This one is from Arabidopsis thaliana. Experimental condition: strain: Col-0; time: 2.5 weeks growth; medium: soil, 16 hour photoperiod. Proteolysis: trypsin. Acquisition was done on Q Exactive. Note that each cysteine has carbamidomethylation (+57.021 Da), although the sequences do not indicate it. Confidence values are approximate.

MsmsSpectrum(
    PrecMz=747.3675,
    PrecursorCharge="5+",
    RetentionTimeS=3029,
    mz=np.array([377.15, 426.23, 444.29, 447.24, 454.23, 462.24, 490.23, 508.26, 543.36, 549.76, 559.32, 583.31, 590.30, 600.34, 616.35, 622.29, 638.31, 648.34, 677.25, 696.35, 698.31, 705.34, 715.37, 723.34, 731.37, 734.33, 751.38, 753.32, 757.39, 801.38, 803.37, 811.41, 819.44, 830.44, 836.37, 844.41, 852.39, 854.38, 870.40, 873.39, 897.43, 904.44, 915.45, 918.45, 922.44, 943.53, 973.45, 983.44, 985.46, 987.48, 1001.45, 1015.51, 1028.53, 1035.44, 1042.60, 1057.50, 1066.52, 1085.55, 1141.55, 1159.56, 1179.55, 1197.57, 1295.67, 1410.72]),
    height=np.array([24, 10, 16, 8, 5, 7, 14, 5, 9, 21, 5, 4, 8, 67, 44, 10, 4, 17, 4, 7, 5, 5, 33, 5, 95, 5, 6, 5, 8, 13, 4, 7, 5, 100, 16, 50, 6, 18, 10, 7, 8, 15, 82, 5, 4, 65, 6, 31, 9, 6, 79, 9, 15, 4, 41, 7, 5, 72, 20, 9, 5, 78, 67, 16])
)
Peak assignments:
y5	600.34
y6	715.37
y7	844.41
y9	1028.53
y10	1085.55
y12	1295.67
y12++	648.34
y13	1410.72
y17++	922.44
b3	377.15
b4	490.23
b7	757.39
b9	915.45
y5-NH3	583.31
b9-H2O	897.43
a4	462.24
int(PENL)	454.23
Suggested sequence: GEW(kyn)LPGLASPDYLTGSLAGDNGFDPLGLAEDPENLK (40%)
Precursor neutral mass: 3731.801 Da